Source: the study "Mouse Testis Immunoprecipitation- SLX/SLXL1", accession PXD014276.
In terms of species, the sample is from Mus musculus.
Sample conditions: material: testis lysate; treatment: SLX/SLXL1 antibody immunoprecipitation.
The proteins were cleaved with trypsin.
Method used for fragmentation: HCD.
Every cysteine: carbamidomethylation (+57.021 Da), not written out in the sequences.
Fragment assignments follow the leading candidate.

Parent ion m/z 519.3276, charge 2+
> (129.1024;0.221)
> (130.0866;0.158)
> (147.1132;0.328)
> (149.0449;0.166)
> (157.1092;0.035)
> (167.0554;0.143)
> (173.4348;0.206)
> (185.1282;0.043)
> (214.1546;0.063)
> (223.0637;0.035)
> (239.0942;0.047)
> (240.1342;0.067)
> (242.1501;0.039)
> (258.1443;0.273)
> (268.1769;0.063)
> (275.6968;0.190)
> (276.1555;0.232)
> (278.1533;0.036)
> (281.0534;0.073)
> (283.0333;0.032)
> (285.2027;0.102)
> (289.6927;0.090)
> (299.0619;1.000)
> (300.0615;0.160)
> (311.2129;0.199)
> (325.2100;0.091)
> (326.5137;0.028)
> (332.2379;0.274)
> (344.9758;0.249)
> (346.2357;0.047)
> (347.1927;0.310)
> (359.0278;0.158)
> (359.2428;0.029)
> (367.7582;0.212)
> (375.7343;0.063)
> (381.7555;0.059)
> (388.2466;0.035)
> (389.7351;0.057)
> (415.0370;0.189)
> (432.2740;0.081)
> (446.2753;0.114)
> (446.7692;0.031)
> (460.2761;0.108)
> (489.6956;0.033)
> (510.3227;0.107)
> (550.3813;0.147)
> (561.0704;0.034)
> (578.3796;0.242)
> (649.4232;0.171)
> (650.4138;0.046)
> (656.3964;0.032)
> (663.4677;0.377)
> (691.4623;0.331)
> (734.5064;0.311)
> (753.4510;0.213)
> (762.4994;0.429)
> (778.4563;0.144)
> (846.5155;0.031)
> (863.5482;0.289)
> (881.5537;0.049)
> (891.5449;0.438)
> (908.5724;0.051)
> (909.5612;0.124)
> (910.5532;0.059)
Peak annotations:
b8 891.5449
b7 762.4994
a6 663.4677
b6 691.4623
y1 147.1132
a7 734.5064
y3 347.1927
a8 863.5482
y2-H2O 258.1443
b5 578.3796
y2 276.1555
y1-H2O 129.1024
y7 753.4510
y1-NH3 130.0866
a5 550.3813
b8++ 446.2753
y4 460.2761
precursor-H2O++ 510.3227
b2 285.2027
b5++ 289.6927
y8-H2O++ 432.2740
b2-NH3 268.1769
b7++ 381.7555
y8 881.5537
b6++ 346.2357
internal IA 185.1282
y6 656.3964
Leading candidate: RKPPVIAEK
How sure: 99%
Other candidates: none found
Modifications: none | Share of listed intensity explained: 53% | Species: Mus musculus | Precursor neutral mass: 1036.641 Da | Residues the ladder does not order: P4-V5